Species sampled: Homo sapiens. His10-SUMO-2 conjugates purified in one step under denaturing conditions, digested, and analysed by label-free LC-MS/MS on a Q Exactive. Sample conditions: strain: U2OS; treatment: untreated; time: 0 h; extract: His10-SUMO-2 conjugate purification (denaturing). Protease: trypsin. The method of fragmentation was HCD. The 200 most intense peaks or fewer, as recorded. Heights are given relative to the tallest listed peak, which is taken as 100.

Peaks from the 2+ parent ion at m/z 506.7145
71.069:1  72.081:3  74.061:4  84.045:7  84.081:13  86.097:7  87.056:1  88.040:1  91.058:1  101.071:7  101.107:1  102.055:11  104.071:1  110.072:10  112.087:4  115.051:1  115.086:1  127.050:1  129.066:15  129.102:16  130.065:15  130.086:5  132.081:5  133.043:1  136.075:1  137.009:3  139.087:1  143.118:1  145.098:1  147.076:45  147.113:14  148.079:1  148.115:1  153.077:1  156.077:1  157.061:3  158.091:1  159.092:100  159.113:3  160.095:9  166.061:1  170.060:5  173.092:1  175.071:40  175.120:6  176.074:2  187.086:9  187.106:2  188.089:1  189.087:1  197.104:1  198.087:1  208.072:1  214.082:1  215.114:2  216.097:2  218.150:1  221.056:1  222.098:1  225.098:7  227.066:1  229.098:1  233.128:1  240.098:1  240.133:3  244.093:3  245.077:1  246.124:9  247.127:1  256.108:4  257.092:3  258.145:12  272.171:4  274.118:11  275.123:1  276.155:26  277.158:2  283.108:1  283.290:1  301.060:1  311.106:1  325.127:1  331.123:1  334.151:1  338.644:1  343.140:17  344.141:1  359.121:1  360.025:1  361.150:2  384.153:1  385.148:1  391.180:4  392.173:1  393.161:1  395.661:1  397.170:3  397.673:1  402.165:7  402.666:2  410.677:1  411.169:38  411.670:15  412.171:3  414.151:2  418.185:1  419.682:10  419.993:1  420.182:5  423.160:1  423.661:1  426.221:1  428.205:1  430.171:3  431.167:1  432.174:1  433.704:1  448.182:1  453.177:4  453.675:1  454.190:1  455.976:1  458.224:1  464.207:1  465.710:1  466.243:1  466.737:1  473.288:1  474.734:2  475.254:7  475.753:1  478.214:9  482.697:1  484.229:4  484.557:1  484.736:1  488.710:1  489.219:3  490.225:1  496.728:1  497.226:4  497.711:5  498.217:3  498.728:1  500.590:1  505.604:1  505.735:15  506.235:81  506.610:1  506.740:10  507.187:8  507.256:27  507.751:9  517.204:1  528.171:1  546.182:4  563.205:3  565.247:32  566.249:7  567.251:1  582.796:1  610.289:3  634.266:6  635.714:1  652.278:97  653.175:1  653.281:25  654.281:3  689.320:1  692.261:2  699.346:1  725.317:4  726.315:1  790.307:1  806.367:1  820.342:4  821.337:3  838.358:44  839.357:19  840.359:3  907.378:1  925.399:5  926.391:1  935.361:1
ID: SSWSSSDEK - almost certain
Modifications: none
Mass error: -0.1 ppm
Backbone bonds with an ion: 7 of 8
Protein match: MYND-type zinc finger-containing chromatin reader ZMYND8 (ZMYND8, Q9ULU4)
Organism: Homo sapiens
Neutral mass: 1011.414 Da
Order not shown by the fragments: none
Interpreted peaks:
84.045 imm E-H2O
84.081 imm K-NH3
88.040 imm D
101.107 imm K
102.055 imm E
129.102 y1-H2O
130.086 y1-NH3
147.076 a2
147.113 y1
148.079 a2 isotope
148.115 y1 isotope
157.061 b2-H2O
159.092 imm W
160.095 imm W isotope
175.071 b2
176.074 b2 isotope
227.066 int DE-H2O
245.077 int DE
258.145 y2-H2O
274.118 y5-H2O 2+
276.155 y2
277.158 y2 isotope
343.140 b3-H2O
344.141 b3-H2O isotope
361.150 b3
391.180 y3
410.677 y7-H2O 2+
411.169 y7-NH3 2+
411.670 y7-NH3 2+ isotope
412.171 y7-NH3 2+ 2nd isotope
419.682 y7 2+
420.182 y7 2+ isotope
430.171 b4-H2O
448.182 b4
454.190 y8-H2O 2+
478.214 y4
497.711 precursor-H2O 2+
498.217 precursor-H2O 2+ isotope
517.204 b5-H2O
565.247 y5
566.249 y5 isotope
567.251 y5 2nd isotope
634.266 y6-H2O
652.278 y6
653.281 y6 isotope
654.281 y6 2nd isotope
820.342 y7-H2O
838.358 y7
839.357 y7 isotope
840.359 y7 2nd isotope
907.378 y8-H2O